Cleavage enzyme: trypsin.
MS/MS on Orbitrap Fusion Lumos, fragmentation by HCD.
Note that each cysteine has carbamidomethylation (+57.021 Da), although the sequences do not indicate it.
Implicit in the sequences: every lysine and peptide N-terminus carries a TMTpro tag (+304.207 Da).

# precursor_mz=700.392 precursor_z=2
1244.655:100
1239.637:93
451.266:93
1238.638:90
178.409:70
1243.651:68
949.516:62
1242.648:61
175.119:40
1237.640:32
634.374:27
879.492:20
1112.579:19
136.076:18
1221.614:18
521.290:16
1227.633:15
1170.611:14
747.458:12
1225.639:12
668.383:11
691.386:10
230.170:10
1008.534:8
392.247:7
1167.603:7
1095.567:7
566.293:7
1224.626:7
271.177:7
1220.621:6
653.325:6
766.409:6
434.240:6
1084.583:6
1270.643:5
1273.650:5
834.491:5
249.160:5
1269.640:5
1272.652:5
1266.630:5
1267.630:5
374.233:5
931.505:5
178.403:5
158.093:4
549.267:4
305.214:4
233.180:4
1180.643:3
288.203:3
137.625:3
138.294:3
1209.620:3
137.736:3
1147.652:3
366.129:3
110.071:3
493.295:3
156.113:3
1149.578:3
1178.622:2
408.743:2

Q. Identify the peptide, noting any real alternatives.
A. SELLSDYIR (confidence 99%)

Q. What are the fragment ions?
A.
ion	m/z
y1	175.119
y2	288.203
y3	451.266
y4	566.293
y5	653.325
y6	766.409
y7	879.492
y8	1008.534
b1	392.247
b2	521.290
b3	634.374
b4	747.458
b5	834.491
b6	949.516
b7	1112.579
y1-NH3	158.093
y2-NH3	271.177
y3-NH3	434.240
y4-NH3	549.267
b6-H2O	931.505
a2	493.295
a7	1084.583
precursor-H2O^2+	691.386
int. SDY	366.129
imm. Y	136.076
whole tag	305.214